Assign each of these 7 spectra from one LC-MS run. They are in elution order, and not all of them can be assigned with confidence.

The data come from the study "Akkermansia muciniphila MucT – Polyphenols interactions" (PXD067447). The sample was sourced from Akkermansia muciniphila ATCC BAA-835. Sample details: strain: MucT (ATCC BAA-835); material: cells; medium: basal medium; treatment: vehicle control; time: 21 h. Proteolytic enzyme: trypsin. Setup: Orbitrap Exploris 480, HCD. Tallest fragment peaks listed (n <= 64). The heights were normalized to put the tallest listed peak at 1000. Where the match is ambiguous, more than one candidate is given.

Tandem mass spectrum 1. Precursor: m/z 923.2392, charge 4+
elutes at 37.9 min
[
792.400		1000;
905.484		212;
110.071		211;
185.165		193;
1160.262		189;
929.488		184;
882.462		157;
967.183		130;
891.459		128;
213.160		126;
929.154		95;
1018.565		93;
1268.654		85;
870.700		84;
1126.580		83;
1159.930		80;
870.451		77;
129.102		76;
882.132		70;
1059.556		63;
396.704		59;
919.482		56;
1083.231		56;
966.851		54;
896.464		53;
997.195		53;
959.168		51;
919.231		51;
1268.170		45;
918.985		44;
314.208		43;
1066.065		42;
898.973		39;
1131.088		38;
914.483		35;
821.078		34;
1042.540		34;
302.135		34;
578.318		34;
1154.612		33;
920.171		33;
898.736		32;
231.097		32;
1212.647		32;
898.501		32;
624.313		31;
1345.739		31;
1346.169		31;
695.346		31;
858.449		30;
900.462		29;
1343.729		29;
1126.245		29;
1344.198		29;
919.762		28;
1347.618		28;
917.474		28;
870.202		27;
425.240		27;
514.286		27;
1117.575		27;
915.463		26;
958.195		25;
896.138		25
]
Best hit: VLTEASTLGKTDTLEGFKENVIMGHLIPAGTGFSR [90%]
Error: +3.9 ppm
Intensity explained: 80%
Bonds covered: 15 of 34
Order taken from the database: V1-L2, S6-L8, G9-E15, G16-F17, K18-V21, I22-M23, G30-R35
Fragment matches:
[
792.400		1000 "y8";
905.484		212 "y9";
110.071		211 "immonium H";
185.165		193 "a2";
1160.262		189 "y33³⁺ iso1";
929.488		184 "b26³⁺ iso1";
882.462		157 "b17²⁺";
967.183		130 "b27³⁺ iso1";
891.459		128 "b25³⁺";
213.160		126 "b2";
929.154		95 "b26³⁺";
1018.565		93 "y10";
1268.654		85 "?";
870.700		84 "y33⁴⁺ iso2";
1126.580		83 "y32³⁺ iso1";
1159.930		80 "y33³⁺";
870.451		77 "y33⁴⁺ iso1";
129.102		76 "?";
882.132		70 "?";
1059.556		63 "y30³⁺";
396.704		59 "y8²⁺";
919.482		56 "precursor-NH3⁴⁺ iso2";
1083.231		56 "y31³⁺";
966.851		54 "b27³⁺";
896.464		53 "?";
997.195		53 "?";
959.168		51 "y27³⁺";
919.231		51 "precursor-NH3⁴⁺ iso1";
1268.170		45 "b24²⁺";
918.985		44 "precursor-NH3⁴⁺";
314.208		43 "b3";
1066.065		42 "y20²⁺";
898.973		39 "?";
1131.088		38 "?";
914.483		35 "?";
821.078		34 "?";
1042.540		34 "?";
302.135		34 "internal TEA";
578.318		34 "y11²⁺";
1154.612		33 "?";
920.171		33 "?";
898.736		32 "?";
231.097		32 "internal TE";
1212.647		32 "y12";
898.501		32 "?";
624.313		31 "y6";
1345.739		31 "?";
1346.169		31 "?";
695.346		31 "y7";
858.449		30 "?";
900.462		29 "?";
1343.729		29 "?";
1126.245		29 "y32³⁺";
1344.198		29 "?";
919.762		28 "?";
1347.618		28 "?";
917.474		28 "?";
870.202		27 "y33⁴⁺";
425.240		27 "b4-H2O";
514.286		27 "b5";
1117.575		27 "b21²⁺";
915.463		26 "?";
958.195		25 "?";
896.138		25 "?"
]

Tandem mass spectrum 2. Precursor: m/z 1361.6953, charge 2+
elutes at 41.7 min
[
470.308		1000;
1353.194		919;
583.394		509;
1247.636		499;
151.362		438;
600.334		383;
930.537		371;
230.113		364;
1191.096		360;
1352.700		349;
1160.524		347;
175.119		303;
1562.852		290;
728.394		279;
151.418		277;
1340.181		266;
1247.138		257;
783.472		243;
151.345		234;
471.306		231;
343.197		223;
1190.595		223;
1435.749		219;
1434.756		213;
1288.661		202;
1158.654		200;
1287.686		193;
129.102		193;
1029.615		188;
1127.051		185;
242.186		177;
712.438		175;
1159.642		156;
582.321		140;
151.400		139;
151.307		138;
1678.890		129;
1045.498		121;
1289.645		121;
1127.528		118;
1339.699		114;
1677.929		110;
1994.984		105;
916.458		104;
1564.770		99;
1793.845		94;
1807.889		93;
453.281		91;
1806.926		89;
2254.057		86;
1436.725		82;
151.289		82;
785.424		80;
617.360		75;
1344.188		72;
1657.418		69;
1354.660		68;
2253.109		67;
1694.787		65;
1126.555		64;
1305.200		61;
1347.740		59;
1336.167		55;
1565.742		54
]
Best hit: TQLKEQGMEDKFEEVFAEIPVVR [99%]
Error: +2.8 ppm
Intensity explained: 70%
Bonds covered: 19 of 22
Order taken from the database: T1-Q2, P20-V22
Fragment matches:
[
470.308		1000 "y4";
1353.194		919 "precursor-NH3²⁺";
583.394		509 "y5";
1247.636		499 "y21²⁺ iso1";
151.362		438 "?";
600.334		383 "b5";
930.537		371 "y8";
230.113		364 "b2";
1191.096		360 "y20²⁺ iso1";
1352.700		349 "precursor-H2O²⁺";
1160.524		347 "b10";
175.119		303 "y1";
1562.852		290 "y13";
728.394		279 "b6";
151.418		277 "?";
1340.181		266 "?";
1247.138		257 "y21²⁺";
783.472		243 "y7";
151.345		234 "?";
471.306		231 "?";
343.197		223 "b3";
1190.595		223 "y20²⁺";
1435.749		219 "y12 iso1";
1434.756		213 "y12";
1288.661		202 "?";
1158.654		200 "y10";
1287.686		193 "y11";
129.102		193 "?";
1029.615		188 "y9";
1127.051		185 "b19²⁺";
242.186		177 "internal LK";
712.438		175 "y6";
1159.642		156 "?";
582.321		140 "b5-H2O";
151.400		139 "?";
151.307		138 "?";
1678.890		129 "?";
1045.498		121 "b9";
1289.645		121 "?";
1127.528		118 "?";
1339.699		114 "?";
1677.929		110 "?";
1994.984		105 "y17";
916.458		104 "b8";
1564.770		99 "?";
1793.845		94 "?";
1807.889		93 "?";
453.281		91 "b4-H2O";
1806.926		89 "y15";
2254.057		86 "?";
1436.725		82 "?";
151.289		82 "?";
785.424		80 "b7";
617.360		75 "?";
1344.188		72 "?";
1657.418		69 "?";
1354.660		68 "?";
2253.109		67 "?";
1694.787		65 "?";
1126.555		64 "y19²⁺";
1305.200		61 "?";
1347.740		59 "?";
1336.167		55 "?";
1565.742		54 "?"
]

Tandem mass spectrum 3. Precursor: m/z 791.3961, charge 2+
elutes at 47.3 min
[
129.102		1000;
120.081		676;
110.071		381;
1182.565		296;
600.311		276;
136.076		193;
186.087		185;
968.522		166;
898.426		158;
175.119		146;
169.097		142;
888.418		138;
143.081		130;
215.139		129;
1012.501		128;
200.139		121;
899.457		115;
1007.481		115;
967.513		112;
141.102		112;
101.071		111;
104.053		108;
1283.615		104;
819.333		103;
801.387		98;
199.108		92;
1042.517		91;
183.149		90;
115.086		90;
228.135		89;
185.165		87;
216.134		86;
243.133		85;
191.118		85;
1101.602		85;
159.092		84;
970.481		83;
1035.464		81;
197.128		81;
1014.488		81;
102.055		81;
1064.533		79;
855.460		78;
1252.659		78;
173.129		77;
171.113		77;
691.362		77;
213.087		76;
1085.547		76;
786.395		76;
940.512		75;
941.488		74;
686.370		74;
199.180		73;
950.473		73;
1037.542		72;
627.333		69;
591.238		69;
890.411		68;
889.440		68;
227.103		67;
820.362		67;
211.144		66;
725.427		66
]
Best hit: GQITPDDFCIFLGR [90%]
Error: +7.5 ppm
Intensity explained: 21%
Bonds covered: 6 of 13
Order taken from the database: G1-Q2, P5-D6, F8-G13
Fragment matches:
[
129.102		1000 "?";
120.081		676 "immonium F";
110.071		381 "?";
1182.565		296 "y10";
600.311		276 "?";
136.076		193 "?";
186.087		185 "b2";
968.522		166 "?";
898.426		158 "?";
175.119		146 "y1";
169.097		142 "?";
888.418		138 "?";
143.081		130 "?";
215.139		129 "?";
1012.501		128 "?";
200.139		121 "?";
899.457		115 "?";
1007.481		115 "?";
967.513		112 "?";
141.102		112 "?";
101.071		111 "immonium Q";
104.053		108 "?";
1283.615		104 "y11";
819.333		103 "?";
801.387		98 "?";
199.108		92 "?";
1042.517		91 "?";
183.149		90 "?";
115.086		90 "?";
228.135		89 "?";
185.165		87 "?";
216.134		86 "?";
243.133		85 "?";
191.118		85 "?";
1101.602		85 "?";
159.092		84 "?";
970.481		83 "y8";
1035.464		81 "?";
197.128		81 "?";
1014.488		81 "?";
102.055		81 "?";
1064.533		79 "?";
855.460		78 "y7";
1252.659		78 "?";
173.129		77 "?";
171.113		77 "?";
691.362		77 "y6-NH3";
213.087		76 "?";
1085.547		76 "?";
786.395		76 "?";
940.512		75 "?";
941.488		74 "?";
686.370		74 "?";
199.180		73 "?";
950.473		73 "?";
1037.542		72 "?";
627.333		69 "?";
591.238		69 "?";
890.411		68 "?";
889.440		68 "?";
227.103		67 "?";
820.362		67 "?";
211.144		66 "?";
725.427		66 "?"
]

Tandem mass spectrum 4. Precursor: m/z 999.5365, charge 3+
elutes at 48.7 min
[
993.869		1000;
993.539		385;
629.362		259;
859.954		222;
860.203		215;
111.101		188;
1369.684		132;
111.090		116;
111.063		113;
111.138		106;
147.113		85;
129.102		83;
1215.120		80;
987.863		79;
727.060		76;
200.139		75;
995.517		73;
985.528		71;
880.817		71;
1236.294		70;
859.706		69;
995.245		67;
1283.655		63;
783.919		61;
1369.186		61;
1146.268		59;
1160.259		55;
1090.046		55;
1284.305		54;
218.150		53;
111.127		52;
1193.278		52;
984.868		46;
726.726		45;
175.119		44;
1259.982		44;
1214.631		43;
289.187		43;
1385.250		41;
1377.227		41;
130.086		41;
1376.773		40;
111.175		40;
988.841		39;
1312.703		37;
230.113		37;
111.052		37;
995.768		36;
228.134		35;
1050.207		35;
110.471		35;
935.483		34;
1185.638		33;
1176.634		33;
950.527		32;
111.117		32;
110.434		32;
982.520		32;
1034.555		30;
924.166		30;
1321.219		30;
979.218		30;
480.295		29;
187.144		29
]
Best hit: QVEGTINGIGERAGNVALEEVIMALRTR [60%] / another sequence or form [40%]
Fragment matches:
[
993.869		1000 "precursor-NH3³⁺";
993.539		385 "precursor-H2O³⁺";
629.362		259 "?";
859.954		222 "?";
860.203		215 "?";
111.101		188 "?";
1369.684		132 "?";
111.090		116 "?";
111.063		113 "?";
111.138		106 "?";
147.113		85 "?";
129.102		83 "?";
1215.120		80 "?";
987.863		79 "?";
727.060		76 "?";
200.139		75 "a2";
995.517		73 "?";
985.528		71 "?";
880.817		71 "y25³⁺";
1236.294		70 "?";
859.706		69 "?";
995.245		67 "?";
1283.655		63 "?";
783.919		61 "?";
1369.186		61 "?";
1146.268		59 "?";
1160.259		55 "?";
1090.046		55 "?";
1284.305		54 "?";
218.150		53 "?";
111.127		52 "?";
1193.278		52 "?";
984.868		46 "?";
726.726		45 "?";
175.119		44 "y1";
1259.982		44 "?";
1214.631		43 "?";
289.187		43 "?";
1385.250		41 "y26²⁺";
1377.227		41 "?";
130.086		41 "?";
1376.773		40 "?";
111.175		40 "?";
988.841		39 "?";
1312.703		37 "?";
230.113		37 "?";
111.052		37 "?";
995.768		36 "?";
228.134		35 "b2";
1050.207		35 "?";
110.471		35 "?";
935.483		34 "?";
1185.638		33 "?";
1176.634		33 "y22-NH3²⁺";
950.527		32 "?";
111.117		32 "?";
110.434		32 "?";
982.520		32 "?";
1034.555		30 "y19-NH3²⁺";
924.166		30 "?";
1321.219		30 "?";
979.218		30 "?";
480.295		29 "y8²⁺";
187.144		29 "?"
]

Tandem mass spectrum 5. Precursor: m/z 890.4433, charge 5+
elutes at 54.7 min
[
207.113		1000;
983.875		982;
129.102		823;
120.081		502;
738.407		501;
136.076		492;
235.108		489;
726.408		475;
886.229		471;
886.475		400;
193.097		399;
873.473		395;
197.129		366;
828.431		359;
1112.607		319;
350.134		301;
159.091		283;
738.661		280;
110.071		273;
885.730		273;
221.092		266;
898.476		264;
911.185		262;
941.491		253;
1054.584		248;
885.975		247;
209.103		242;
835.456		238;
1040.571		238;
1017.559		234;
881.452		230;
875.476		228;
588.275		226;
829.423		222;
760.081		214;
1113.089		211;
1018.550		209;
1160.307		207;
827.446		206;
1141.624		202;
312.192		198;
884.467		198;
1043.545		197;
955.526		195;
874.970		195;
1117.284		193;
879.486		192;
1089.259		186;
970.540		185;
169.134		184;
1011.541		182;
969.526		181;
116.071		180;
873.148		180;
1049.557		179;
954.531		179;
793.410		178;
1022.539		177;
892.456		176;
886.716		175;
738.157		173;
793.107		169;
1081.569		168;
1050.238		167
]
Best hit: GYEMEEGSDWVDTPSESEEEEVVKALLKKIAAATPGIFHR [90%]
Error: +6.1 ppm
Intensity explained: 31%
Bonds covered: 10 of 39
Order taken from the database: G1-Y2, M4-D12, P14-E16, S17-I30, P35-R40
Fragment matches:
[
207.113		1000 "?";
983.875		982 "y27³⁺";
129.102		823 "?";
120.081		502 "immonium F";
738.407		501 "?";
136.076		492 "immonium Y";
235.108		489 "?";
726.408		475 "y6";
886.229		471 "?";
886.475		400 "?";
193.097		399 "a2";
873.473		395 "?";
197.129		366 "?";
828.431		359 "?";
1112.607		319 "?";
350.134		301 "b3";
159.091		283 "immonium W";
738.661		280 "?";
110.071		273 "immonium H";
885.730		273 "?";
221.092		266 "b2";
898.476		264 "y8";
911.185		262 "?";
941.491		253 "?";
1054.584		248 "?";
885.975		247 "?";
209.103		242 "?";
835.456		238 "?";
1040.571		238 "y10";
1017.559		234 "y28³⁺";
881.452		230 "y8-NH3";
875.476		228 "?";
588.275		226 "?";
829.423		222 "?";
760.081		214 "?";
1113.089		211 "?";
1018.550		209 "?";
1160.307		207 "?";
827.446		206 "y7";
1141.624		202 "?";
312.192		198 "?";
884.467		198 "?";
1043.545		197 "?";
955.526		195 "?";
874.970		195 "?";
1117.284		193 "?";
879.486		192 "y24³⁺";
1089.259		186 "?";
970.540		185 "?";
169.134		184 "?";
1011.541		182 "?";
969.526		181 "y9";
116.071		180 "?";
873.148		180 "?";
1049.557		179 "?";
954.531		179 "?";
793.410		178 "?";
1022.539		177 "y10-H2O";
892.456		176 "?";
886.716		175 "?";
738.157		173 "?";
793.107		169 "?";
1081.569		168 "?";
1050.238		167 "?"
]

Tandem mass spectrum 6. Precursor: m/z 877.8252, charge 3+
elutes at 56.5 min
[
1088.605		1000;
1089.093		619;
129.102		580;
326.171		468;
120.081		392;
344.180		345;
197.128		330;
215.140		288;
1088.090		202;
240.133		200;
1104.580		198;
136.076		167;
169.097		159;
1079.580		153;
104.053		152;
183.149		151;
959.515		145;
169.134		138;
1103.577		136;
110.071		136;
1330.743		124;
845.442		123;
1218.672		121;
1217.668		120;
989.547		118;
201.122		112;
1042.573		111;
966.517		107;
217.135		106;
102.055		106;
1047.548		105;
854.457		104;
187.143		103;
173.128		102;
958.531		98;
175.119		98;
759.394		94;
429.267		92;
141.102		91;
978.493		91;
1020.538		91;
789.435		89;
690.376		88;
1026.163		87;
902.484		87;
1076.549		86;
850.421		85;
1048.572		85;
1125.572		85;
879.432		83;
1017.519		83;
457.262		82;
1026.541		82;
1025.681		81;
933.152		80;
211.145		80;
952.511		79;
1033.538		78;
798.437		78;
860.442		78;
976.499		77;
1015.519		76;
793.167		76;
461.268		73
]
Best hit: ITEIPFGVTTEILIDSIVSAAEKGK [45%] / ITEIPFGVTTELLIDSIVSAAEKGK [45%]
Fragment matches for the first candidate:
[
1088.605		1000 "?";
1089.093		619 "?";
129.102		580 "y1-H2O";
326.171		468 "b3-H2O";
120.081		392 "immonium F";
344.180		345 "b3";
197.128		330 "b2-H2O";
215.140		288 "b2";
1088.090		202 "y21²⁺";
240.133		200 "?";
1104.580		198 "y11";
136.076		167 "?";
169.097		159 "?";
1079.580		153 "y21-NH3²⁺";
104.053		152 "?";
183.149		151 "?";
959.515		145 "?";
169.134		138 "?";
1103.577		136 "?";
110.071		136 "?";
1330.743		124 "y13";
845.442		123 "?";
1218.672		121 "y12 iso1";
1217.668		120 "y12";
989.547		118 "y10";
201.122		112 "?";
1042.573		111 "?";
966.517		107 "?";
217.135		106 "?";
102.055		106 "immonium E";
1047.548		105 "?";
854.457		104 "?";
187.143		103 "a2";
173.128		102 "?";
958.531		98 "b9";
175.119		98 "?";
759.394		94 "?";
429.267		92 "a4";
141.102		91 "?";
978.493		91 "?";
1020.538		91 "?";
789.435		89 "y8";
690.376		88 "y7";
1026.163		87 "?";
902.484		87 "?";
1076.549		86 "?";
850.421		85 "?";
1048.572		85 "?";
1125.572		85 "?";
879.432		83 "?";
1017.519		83 "?";
457.262		82 "b4";
1026.541		82 "?";
1025.681		81 "?";
933.152		80 "?";
211.145		80 "?";
952.511		79 "?";
1033.538		78 "?";
798.437		78 "?";
860.442		78 "?";
976.499		77 "?";
1015.519		76 "?";
793.167		76 "?";
461.268		73 "y4"
]

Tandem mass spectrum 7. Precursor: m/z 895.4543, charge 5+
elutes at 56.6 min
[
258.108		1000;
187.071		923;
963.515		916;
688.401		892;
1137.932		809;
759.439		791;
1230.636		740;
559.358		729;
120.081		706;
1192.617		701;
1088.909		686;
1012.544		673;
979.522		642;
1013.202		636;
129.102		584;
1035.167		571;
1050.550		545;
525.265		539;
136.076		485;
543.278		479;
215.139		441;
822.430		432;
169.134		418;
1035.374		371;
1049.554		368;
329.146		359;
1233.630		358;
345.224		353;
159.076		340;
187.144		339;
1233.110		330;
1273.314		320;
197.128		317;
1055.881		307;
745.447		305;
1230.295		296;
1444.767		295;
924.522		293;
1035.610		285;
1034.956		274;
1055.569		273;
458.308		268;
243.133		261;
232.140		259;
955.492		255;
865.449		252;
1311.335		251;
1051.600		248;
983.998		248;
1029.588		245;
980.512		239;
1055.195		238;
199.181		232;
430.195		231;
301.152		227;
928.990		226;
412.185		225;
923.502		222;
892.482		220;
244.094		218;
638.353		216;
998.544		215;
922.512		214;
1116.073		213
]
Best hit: GEAATLIENYFTQFPVVKSFMEDLVHKAEQAGYAETLLGR [99%]
Error: -0.3 ppm
Intensity explained: 69%
Bonds covered: 24 of 39
Order taken from the database: G1-E2, N9-Y10, P15-K18, S19-F20, M21-V25, H26-Q30, G39-R40
Fragment matches:
[
258.108		1000 "b3";
187.071		923 "b2";
963.515		916 "y26³⁺";
688.401		892 "y6";
1137.932		809 "y30³⁺";
759.439		791 "y7";
1230.636		740 "y32³⁺ iso1";
559.358		729 "y5";
120.081		706 "immonium F";
1192.617		701 "?";
1088.909		686 "y29³⁺";
1012.544		673 "y27³⁺";
979.522		642 "y9";
1013.202		636 "?";
129.102		584 "?";
1035.167		571 "?";
1050.550		545 "y10";
525.265		539 "b6-H2O";
136.076		485 "immonium Y";
543.278		479 "b6";
215.139		441 "internal TL";
822.430		432 "y15²⁺";
169.134		418 "internal PV-CO";
1035.374		371 "?";
1049.554		368 "?";
329.146		359 "b4";
1233.630		358 "?";
345.224		353 "y3";
159.076		340 "a2";
187.144		339 "internal TL-CO";
1233.110		330 "y22²⁺";
1273.314		320 "y33³⁺";
197.128		317 "internal PV";
1055.881		307 "?";
745.447		305 "?";
1230.295		296 "y32³⁺";
1444.767		295 "y26²⁺";
924.522		293 "?";
1035.610		285 "?";
1034.956		274 "?";
1055.569		273 "?";
458.308		268 "y4";
243.133		261 "internal IE";
232.140		259 "y2";
955.492		255 "?";
865.449		252 "?";
1311.335		251 "?";
1051.600		248 "?";
983.998		248 "?";
1029.588		245 "?";
980.512		239 "?";
1055.195		238 "y28³⁺";
199.181		232 "?";
430.195		231 "b5";
301.152		227 "a4";
928.990		226 "?";
412.185		225 "b5-H2O";
923.502		222 "?";
892.482		220 "?";
244.094		218 "internal EN";
638.353		216 "b7-H2O";
998.544		215 "?";
922.512		214 "y8";
1116.073		213 "y20²⁺"
]